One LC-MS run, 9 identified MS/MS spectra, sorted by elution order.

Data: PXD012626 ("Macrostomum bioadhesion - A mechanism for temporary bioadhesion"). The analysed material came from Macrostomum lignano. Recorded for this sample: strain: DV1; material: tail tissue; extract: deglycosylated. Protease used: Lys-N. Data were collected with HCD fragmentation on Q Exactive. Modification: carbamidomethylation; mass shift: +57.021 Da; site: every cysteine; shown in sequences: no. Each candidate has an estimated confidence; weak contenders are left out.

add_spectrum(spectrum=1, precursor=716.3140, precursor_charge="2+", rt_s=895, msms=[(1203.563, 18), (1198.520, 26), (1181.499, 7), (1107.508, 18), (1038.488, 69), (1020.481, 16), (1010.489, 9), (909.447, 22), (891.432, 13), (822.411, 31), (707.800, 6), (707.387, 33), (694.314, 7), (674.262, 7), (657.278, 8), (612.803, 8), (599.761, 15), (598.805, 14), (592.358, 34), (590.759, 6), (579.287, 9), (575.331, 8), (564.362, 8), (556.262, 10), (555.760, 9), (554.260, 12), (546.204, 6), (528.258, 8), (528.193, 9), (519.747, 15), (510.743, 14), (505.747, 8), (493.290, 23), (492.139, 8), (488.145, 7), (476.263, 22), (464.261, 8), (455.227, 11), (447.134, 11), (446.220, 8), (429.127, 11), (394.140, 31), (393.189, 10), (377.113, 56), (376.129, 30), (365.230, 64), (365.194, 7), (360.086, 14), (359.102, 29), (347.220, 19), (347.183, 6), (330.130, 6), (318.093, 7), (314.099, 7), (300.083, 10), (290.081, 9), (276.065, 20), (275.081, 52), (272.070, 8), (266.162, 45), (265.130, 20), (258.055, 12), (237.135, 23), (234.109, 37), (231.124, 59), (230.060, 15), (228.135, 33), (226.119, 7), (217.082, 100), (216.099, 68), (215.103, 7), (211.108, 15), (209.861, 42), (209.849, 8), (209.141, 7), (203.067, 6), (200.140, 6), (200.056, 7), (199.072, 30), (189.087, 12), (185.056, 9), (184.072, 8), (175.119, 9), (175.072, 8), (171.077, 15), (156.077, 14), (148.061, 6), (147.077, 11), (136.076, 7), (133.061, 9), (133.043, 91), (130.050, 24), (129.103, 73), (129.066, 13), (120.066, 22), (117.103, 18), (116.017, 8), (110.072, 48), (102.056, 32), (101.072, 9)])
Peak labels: 120.066 [y1], 234.109 [y2], 394.140 [y3], 266.162 [b2], 365.230 [b3], 493.290 [b4], 592.358 [b5], 707.387 [b6], 822.411 [b7], 909.447 [b8], 455.227 [b8^2], 1038.488 [b9], 519.747 [b9^2], 1198.520 [b10], 599.761 [b10^2], 102.056 [y1-H2O], 216.099 [y2-H2O], 217.082 [y2-NH3], 376.129 [y3-H2O], 377.113 [y3-NH3], 347.220 [b3-H2O], 476.263 [b4-NH3], 575.331 [b5-NH3], 891.432 [b8-H2O], 446.220 [b8-H2O^2], 1020.481 [b9-H2O], 510.743 [b9-H2O^2], 1181.499 [b10-NH3], 590.759 [b10-H2O^2], 564.362 [a5], 1010.489 [a9], 707.800 [parent-NH3^2], 175.072 [DS-CO internal], 185.056 [DS-H2O internal], 200.140 [VQ-CO internal], 203.067 [DS internal], 209.141 [HV-CO internal], 215.103 [VD internal], 228.135 [VQ internal], 237.135 [HV internal], 272.070 [EC-H2O internal], 275.081 [CN internal], 290.081 [EC internal], 300.083 [DDS-H2O internal], 318.093 [DDS internal], 330.130 [VDD internal], 365.194 [HVQ internal], 447.134 [DDSE internal], 464.261 [HVQV internal], 492.139 [DSEC internal], 101.072 [immonium Q], 110.072 [immonium H], 133.043 [immonium C(cam)]
Peptide call: KHVQVDDSECNT (confidence 0.99)
Mass error: +2.7 ppm
Cleavages seen: 10 of 11

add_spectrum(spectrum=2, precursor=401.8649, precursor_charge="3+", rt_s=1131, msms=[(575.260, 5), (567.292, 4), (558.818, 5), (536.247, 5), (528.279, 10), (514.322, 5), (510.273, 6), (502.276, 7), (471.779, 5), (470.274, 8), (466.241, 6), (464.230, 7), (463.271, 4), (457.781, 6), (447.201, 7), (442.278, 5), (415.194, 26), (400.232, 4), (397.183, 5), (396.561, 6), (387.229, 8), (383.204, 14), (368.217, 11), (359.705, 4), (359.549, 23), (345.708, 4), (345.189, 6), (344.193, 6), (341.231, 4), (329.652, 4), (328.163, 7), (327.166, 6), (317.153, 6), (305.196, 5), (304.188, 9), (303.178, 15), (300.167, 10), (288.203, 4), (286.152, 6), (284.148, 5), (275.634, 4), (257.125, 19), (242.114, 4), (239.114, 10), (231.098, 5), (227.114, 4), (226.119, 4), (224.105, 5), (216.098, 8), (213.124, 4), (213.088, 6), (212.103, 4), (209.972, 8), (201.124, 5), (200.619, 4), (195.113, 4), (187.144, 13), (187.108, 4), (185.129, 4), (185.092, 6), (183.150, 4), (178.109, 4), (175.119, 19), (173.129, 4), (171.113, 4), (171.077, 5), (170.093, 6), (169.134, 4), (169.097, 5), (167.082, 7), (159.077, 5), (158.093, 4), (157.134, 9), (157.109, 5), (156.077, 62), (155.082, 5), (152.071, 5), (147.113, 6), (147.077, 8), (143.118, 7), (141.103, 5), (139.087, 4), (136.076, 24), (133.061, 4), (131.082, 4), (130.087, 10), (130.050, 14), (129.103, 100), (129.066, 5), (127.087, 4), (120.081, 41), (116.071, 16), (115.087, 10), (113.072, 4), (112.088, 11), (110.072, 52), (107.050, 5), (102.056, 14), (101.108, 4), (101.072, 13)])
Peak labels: 156.077 [y1], 257.125 [y2], 129.066 [y2^2], 328.163 [y3], 415.194 [y4], 528.279 [y5], 300.167 [b4], 447.201 [b5], 224.105 [b5^2], 575.260 [b6], 239.114 [y2-H2O], 397.183 [y4-H2O], 510.273 [y5-H2O], 169.097 [b2-NH3], 226.119 [b3-NH3], 113.072 [b3-H2O^2], 383.204 [b5-CH4SO], 329.652 [b7-H2O^2], 101.108 [a1], 101.072 [immonium Q], 110.072 [immonium H]
Peptide call: KGGGM[Oxidation]QTISATH (confidence 0.99)
Mass error: +1.2 ppm
Cleavages seen: 8 of 11

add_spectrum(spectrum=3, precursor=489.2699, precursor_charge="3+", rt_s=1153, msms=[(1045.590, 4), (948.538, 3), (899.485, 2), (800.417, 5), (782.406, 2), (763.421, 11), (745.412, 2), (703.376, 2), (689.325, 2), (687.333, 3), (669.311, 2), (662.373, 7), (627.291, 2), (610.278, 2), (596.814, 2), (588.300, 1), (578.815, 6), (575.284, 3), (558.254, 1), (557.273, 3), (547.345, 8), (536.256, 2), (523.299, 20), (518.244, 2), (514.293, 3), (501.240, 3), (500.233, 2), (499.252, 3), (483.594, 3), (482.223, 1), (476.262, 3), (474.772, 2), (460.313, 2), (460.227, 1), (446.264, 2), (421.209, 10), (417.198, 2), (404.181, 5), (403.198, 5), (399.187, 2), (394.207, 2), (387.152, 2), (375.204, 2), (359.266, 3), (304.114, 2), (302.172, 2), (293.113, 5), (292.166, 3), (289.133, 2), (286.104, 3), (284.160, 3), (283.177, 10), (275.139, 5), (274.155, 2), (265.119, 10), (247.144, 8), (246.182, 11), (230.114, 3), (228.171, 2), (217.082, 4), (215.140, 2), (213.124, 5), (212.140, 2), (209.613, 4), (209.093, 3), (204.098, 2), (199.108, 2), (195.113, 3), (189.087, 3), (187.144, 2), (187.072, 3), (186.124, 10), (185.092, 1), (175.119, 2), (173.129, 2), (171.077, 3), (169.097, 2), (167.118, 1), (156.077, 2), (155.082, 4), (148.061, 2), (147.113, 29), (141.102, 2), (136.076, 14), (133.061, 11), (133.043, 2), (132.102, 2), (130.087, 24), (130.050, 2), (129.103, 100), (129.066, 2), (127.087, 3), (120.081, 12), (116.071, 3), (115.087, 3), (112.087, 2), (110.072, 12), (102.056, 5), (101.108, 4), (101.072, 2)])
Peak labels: 147.113 [y1], 246.182 [y2], 359.266 [y3], 460.313 [y4], 547.345 [y5], 662.373 [y6], 763.421 [y7], 446.264 [y8^2], 948.538 [y9], 474.772 [y9^2], 1045.590 [y10], 523.299 [y10^2], 292.166 [b2], 421.209 [b3], 575.284 [b5], 703.376 [b6], 460.227 [b8^2], 129.103 [y1-H2O], 130.087 [y1-NH3], 228.171 [y2-H2O], 745.412 [y7-H2O], 514.293 [y10-H2O^2], 578.815 [y11-H2O^2], 274.155 [b2-H2O], 275.139 [b2-NH3], 403.198 [b3-H2O], 404.181 [b3-NH3], 501.240 [b4-NH3], 557.273 [b5-H2O], 558.254 [b5-NH3], 394.207 [b7-NH3^2], 101.108 [a1], 483.594 [parent-NH3^3], 283.177 [PGK internal], 284.160 [STL-H2O internal], 286.104 [TDS-H2O internal], 302.172 [STL internal], 304.114 [TDS internal], 417.198 [DSTL internal], 499.252 [PGKTD internal], 102.056 [immonium E], 136.076 [immonium Y]
Peptide call: KYEPGKTDSTLVK (confidence 0.99)
Mass error: +3.7 ppm
Cleavages seen: 11 of 12

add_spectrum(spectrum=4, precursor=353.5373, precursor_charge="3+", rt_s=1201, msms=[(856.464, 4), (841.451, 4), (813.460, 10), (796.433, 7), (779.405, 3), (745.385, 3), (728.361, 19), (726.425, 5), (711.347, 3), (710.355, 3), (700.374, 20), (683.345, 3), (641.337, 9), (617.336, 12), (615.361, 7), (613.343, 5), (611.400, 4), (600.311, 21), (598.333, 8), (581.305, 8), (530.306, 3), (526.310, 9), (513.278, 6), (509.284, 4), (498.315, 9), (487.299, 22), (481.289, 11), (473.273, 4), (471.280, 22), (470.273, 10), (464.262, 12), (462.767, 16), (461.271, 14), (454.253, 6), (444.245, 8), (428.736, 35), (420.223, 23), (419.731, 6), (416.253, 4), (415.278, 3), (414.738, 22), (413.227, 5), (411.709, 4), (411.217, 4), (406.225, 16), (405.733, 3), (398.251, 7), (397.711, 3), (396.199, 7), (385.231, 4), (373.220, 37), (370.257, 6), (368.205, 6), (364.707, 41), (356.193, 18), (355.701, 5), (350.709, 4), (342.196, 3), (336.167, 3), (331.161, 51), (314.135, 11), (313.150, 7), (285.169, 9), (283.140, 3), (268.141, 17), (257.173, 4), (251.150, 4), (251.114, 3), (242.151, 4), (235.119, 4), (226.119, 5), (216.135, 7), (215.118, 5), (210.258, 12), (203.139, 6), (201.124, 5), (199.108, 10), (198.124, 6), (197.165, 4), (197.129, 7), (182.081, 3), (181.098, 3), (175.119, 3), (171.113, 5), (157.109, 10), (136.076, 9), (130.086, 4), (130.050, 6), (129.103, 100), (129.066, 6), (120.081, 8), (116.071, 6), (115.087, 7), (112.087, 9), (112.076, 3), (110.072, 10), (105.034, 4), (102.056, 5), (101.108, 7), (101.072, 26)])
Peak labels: 203.139 [y2], 487.299 [y4], 615.361 [y5], 216.135 [b2], 331.161 [b3], 444.245 [b4], 364.707 [b6^2], 856.464 [b7], 428.736 [b7^2], 470.273 [y4-NH3], 598.333 [y5-NH3], 198.124 [b2-H2O], 199.108 [b2-NH3], 313.150 [b3-H2O], 314.135 [b3-NH3], 355.701 [b6-H2O^2], 356.193 [b6-NH3^2], 419.731 [b7-H2O^2], 420.223 [b7-NH3^2], 101.108 [a1], 416.253 [a4], 398.251 [LQR internal], 413.227 [QRQ internal], 513.278 [DLQR internal], 526.310 [LQRQ internal], 101.072 [immonium Q], 112.087 [immonium R-NH3]
Peptide call: KSDLQRQLA (confidence 0.99)
Mass error: +1.9 ppm
Cleavages seen: 6 of 8

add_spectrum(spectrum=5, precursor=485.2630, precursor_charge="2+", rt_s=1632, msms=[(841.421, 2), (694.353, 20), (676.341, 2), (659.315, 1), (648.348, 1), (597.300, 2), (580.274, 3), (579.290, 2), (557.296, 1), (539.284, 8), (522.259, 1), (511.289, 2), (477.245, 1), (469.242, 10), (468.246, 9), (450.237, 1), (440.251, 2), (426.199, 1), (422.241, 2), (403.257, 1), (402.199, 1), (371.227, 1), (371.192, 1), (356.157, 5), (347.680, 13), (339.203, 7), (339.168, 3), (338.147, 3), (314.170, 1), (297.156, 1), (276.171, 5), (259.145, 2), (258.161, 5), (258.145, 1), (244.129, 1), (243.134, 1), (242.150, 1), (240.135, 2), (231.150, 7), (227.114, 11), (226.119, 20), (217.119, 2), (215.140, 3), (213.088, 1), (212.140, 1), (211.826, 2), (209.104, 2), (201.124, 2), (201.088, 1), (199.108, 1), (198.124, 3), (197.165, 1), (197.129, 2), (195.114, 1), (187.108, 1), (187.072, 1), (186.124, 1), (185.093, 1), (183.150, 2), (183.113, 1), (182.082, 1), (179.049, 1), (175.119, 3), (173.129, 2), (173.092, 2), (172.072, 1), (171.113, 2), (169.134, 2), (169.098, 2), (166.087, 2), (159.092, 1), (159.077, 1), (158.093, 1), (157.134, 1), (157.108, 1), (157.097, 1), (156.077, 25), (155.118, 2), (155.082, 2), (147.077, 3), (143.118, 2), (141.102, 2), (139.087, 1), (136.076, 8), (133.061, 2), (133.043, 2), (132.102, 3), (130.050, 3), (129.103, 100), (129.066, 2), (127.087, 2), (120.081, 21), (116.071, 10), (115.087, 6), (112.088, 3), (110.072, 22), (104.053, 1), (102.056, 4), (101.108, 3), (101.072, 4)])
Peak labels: 156.077 [y1], 227.114 [y2], 356.157 [y3], 469.242 [y4], 597.300 [y5], 694.353 [y6], 347.680 [y6^2], 841.421 [y7], 276.171 [b2], 209.104 [y2-H2O], 338.147 [y3-H2O], 226.119 [y4-H2O^2], 579.290 [y5-H2O], 580.274 [y5-NH3], 676.341 [y6-H2O], 339.168 [y6-NH3^2], 258.161 [b2-H2O], 259.145 [b2-NH3], 101.108 [a1], 314.170 [LEA internal], 339.203 [PQL internal], 371.192 [QLE internal], 468.246 [PQLE internal], 539.284 [PQLEA internal], 101.072 [immonium Q], 102.056 [immonium E], 110.072 [immonium H], 120.081 [immonium F]
Peptide call: KFPQLEAH (confidence 0.99)
Mass error: +3.6 ppm
Cleavages seen: 7 of 7

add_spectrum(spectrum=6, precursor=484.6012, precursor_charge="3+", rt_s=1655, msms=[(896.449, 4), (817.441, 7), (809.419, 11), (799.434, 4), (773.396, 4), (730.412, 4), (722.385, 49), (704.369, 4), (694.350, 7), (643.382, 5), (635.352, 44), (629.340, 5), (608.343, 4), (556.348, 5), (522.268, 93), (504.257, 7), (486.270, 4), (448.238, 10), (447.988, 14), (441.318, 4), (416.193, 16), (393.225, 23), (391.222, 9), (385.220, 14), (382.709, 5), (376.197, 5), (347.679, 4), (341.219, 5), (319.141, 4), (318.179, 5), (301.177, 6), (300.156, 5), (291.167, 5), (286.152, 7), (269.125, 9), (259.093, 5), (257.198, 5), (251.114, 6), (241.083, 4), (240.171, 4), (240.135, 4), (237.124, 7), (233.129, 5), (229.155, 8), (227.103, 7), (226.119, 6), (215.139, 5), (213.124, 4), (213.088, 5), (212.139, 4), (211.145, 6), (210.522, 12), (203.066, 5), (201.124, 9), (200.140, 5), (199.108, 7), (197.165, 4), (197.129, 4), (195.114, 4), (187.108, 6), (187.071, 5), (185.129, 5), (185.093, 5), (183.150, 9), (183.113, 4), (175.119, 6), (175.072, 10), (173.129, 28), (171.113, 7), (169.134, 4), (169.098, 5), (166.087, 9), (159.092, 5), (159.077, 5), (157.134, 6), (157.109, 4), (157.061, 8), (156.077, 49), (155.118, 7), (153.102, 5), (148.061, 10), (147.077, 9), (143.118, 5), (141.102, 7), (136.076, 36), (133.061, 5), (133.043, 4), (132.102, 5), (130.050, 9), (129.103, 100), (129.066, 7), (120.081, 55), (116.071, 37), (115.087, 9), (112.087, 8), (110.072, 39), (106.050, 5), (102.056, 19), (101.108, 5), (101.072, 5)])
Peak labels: 237.124 [y2], 393.225 [y3], 522.268 [y4], 635.352 [y5], 318.179 [y5^2], 722.385 [y6], 809.419 [y7], 896.449 [y8], 257.198 [b2], 129.103 [b2^2], 441.318 [b4], 556.348 [b5], 643.382 [b6], 730.412 [b7], 817.441 [b8], 608.343 [b11^2], 376.197 [y3-NH3], 504.257 [y4-H2O], 704.369 [y6-H2O], 240.171 [b2-NH3], 799.434 [b8-H2O], 101.108 [a1], 147.077 [SS-CO internal], 157.061 [SS-H2O internal], 157.134 [LA-CO internal], 159.077 [AD-CO internal], 173.129 [SI-CO internal], 175.072 [SS internal], 183.113 [SI-H2O internal], 185.129 [LA internal], 187.071 [AD internal], 201.124 [SI internal], 203.066 [DS internal], 286.152 [ER internal], 300.156 [LAD internal], 486.270 [SIER internal], 102.056 [immonium E], 112.087 [immonium R-NH3], 120.081 [immonium F]
Peptide call: KKLADSSSIERFA (confidence 0.99)
Mass error: +2.6 ppm
Cleavages seen: 9 of 12

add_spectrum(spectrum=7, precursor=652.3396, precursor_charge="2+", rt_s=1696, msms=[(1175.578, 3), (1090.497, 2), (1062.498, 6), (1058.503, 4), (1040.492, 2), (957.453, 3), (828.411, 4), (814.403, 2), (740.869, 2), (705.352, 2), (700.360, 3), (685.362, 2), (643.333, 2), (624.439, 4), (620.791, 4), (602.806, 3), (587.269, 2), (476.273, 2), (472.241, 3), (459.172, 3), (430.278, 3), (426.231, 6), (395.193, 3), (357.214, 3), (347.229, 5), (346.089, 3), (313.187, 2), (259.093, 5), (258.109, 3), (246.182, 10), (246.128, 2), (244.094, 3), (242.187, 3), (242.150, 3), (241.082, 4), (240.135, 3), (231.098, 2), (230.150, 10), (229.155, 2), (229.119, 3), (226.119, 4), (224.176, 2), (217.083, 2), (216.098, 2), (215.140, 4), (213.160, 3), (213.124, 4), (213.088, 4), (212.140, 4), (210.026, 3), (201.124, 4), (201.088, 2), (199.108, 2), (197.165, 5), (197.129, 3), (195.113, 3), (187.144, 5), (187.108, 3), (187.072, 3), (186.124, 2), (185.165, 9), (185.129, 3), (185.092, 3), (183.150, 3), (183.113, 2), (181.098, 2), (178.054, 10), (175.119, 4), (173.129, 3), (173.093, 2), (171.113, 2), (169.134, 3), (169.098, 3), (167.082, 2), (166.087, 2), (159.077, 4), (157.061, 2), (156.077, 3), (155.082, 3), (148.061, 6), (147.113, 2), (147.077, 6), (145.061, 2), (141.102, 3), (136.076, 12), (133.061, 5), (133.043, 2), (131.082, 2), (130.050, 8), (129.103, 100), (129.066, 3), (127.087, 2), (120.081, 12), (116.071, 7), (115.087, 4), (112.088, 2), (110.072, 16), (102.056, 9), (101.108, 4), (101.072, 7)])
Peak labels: 246.182 [y2], 347.229 [y3], 476.273 [y4], 1062.498 [y9], 1175.578 [y10], 242.187 [b2], 357.214 [b3], 472.241 [b4], 587.269 [b5], 700.360 [b6], 828.411 [b7], 957.453 [b8], 1058.503 [b9], 229.155 [y2-NH3], 224.176 [b2-H2O], 1040.492 [b9-H2O], 101.108 [a1], 643.333 [parent-H2O^2], 101.072 [immonium Q], 102.056 [immonium E]
Peptide call: KLDDDLQETKV (confidence 0.90)
Mass error: -1.6 ppm
Cleavages seen: 9 of 10

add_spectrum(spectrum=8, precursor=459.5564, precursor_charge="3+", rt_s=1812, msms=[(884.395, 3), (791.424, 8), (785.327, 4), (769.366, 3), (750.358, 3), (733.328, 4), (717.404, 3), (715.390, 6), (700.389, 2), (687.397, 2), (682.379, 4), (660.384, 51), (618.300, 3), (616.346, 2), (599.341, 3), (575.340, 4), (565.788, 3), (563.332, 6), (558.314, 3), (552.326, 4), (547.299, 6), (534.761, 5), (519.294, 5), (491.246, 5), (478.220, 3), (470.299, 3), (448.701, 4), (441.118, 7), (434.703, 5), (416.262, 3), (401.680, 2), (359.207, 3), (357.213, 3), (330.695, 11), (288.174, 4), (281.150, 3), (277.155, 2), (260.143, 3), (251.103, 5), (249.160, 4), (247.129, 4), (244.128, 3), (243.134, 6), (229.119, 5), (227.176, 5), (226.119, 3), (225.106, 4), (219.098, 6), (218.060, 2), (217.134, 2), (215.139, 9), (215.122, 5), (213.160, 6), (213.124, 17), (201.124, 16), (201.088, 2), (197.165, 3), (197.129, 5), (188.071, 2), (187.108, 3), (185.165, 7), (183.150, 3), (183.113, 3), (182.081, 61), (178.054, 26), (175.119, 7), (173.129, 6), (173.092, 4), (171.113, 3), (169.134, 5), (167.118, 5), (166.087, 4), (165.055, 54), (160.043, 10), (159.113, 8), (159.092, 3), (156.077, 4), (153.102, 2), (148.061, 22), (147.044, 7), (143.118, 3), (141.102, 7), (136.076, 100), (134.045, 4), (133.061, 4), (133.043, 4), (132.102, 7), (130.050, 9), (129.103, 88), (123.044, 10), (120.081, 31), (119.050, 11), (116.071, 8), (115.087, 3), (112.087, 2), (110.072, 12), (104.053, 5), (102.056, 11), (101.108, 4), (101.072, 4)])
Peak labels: 182.081 [y1], 281.150 [y2], 618.300 [b6], 733.328 [b7], 448.701 [b8^2], 101.108 [a1], 133.043 [immonium C(cam)], 136.076 [immonium Y]
Peptide call: KSCGGKDYLSVY (confidence 0.90)
Mass error: +2.3 ppm
Cleavages seen: 5 of 11
Species: Macrostomum lignano

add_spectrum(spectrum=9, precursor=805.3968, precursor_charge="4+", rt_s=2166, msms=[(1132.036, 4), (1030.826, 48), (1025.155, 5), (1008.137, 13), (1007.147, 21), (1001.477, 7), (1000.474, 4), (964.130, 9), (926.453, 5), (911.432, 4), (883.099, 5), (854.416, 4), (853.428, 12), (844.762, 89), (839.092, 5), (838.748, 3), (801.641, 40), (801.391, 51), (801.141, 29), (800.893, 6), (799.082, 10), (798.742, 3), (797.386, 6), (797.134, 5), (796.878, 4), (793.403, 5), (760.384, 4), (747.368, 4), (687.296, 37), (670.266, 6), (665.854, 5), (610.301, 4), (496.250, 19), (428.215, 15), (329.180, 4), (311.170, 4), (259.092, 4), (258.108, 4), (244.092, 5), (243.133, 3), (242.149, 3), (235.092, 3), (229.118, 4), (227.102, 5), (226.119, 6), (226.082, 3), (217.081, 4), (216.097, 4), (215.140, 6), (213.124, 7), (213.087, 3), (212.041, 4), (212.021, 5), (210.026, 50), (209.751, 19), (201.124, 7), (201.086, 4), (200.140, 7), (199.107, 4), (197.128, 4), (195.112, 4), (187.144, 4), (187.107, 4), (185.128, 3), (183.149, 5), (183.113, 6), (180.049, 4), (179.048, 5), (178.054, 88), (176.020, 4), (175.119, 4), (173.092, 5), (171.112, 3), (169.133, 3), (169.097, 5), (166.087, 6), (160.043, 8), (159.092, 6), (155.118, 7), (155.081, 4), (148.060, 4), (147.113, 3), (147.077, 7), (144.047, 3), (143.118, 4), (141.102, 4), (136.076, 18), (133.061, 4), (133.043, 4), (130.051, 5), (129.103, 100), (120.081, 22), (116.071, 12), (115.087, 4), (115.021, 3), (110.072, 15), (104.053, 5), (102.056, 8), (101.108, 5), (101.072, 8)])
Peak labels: 148.060 [y1], 235.092 [y2], 496.250 [y9^2], 610.301 [y11^2], 853.428 [y15^2], 1132.036 [y20^2], 844.762 [y22^3], 883.099 [y23^3], 964.130 [y25^3], 1007.147 [y26^3], 1030.826 [y27^3], 200.140 [b2], 329.180 [b3], 687.296 [b6], 1000.474 [b17^2], 130.051 [y1-H2O], 217.081 [y2-H2O], 183.113 [b2-NH3], 311.170 [b3-H2O], 670.266 [b6-NH3], 101.108 [a1], 800.893 [parent-H2O^4], 801.141 [parent-NH3^4], 101.072 [immonium Q], 102.056 [immonium E], 801.391 [parent-NH3^4 13C], 801.641 [parent-NH3^4 13C2]
Peptide call: KAENEDIRAELEDTKQELDRQSRASASE (confidence 0.90)
Mass error: +4.2 ppm
Cleavages seen: 11 of 27